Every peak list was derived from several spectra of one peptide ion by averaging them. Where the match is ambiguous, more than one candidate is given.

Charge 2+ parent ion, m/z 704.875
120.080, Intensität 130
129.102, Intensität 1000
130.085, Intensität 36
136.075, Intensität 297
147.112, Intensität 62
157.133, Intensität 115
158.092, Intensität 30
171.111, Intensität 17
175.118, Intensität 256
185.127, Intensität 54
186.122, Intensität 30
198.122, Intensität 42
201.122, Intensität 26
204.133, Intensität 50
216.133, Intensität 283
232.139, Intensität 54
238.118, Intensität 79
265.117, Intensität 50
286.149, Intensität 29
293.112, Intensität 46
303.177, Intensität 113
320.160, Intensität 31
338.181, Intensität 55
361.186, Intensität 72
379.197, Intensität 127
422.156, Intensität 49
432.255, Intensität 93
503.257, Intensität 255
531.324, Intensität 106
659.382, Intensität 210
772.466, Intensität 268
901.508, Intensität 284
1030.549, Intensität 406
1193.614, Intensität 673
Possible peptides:
- SKYEELQVTVGR	confident
PTMs: none
Formula: C61H101N17O21
Backbone bonds with an ion: 9 of 11
Protein match: Keratin, type II cytoskeletal 2 epidermal (KRT2, P35908)
Location: 373-384
Protein's organism: Homo sapiens
Order not shown by the fragments: S1-K2, T9-V10
Marked peaks:
| m/z | ion |
|---|---|
| 175.12 | y(1) |
| 232.14 | y(2) |
| 432.26 | y(4) |
| 531.32 | y(5) |
| 659.38 | y(6) |
| 772.47 | y(7) |
| 901.51 | y(8) |
| 1030.55 | y(9) |
| 1193.61 | y(10) |
| 216.13 | b(2) |
| 379.20 | b(3) |
| 158.09 | y(1)-NH3 |
| 198.12 | b(2)-H2O |
| 361.19 | b(3)-H2O |
| 201.12 | int. VT |
| 265.12 | int. YE-CO |
| 293.11 | int. YE |
| 422.16 | int. YEE |
| 136.08 | imm. Y |

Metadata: Sample: Homo sapiens. How were the ions fragmented? By HCD.